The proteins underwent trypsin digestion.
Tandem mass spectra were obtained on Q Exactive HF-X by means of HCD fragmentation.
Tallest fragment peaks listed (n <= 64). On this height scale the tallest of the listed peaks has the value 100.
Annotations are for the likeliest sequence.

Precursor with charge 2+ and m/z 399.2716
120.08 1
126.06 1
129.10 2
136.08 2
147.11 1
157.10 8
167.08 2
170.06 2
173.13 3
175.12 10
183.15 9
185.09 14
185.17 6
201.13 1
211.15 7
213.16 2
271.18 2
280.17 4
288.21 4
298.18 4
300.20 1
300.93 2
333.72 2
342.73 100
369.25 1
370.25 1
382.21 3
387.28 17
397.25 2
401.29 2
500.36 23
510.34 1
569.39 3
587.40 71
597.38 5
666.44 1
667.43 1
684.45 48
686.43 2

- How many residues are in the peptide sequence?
  Length: 7 residues.

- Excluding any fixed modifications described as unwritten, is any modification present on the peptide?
  Modifications to report: none.

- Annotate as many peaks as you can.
  y6^2 (342.73) | y5 (587.40) | y6 (684.45) | y4 (500.36) | y3 (387.28) | PS internal (185.09) | y1 (175.12) | a2 (183.15) | PS-28 internal (157.10) | b2 (211.15) | IV-28 internal (185.17) | y2 (288.21) | b3 (298.18) | b3-18 (280.17) | SI-28 internal (173.13) | y5-18 (569.39) | y2-17 (271.18) | PSIV internal (397.25) | y6-18^2 (333.72) | IV internal (213.16) | PS-18 internal (167.08) | y6-18 (666.44) | y3-17 (370.25) | SI internal (201.13) | b5 (510.34) | SIV internal (300.20) | y6-17 (667.43)

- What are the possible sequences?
  #1 IPSIVIR (0.98)

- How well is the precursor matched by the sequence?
  Referenced to the computed m/z of 399.2658, the error is +14.5 ppm.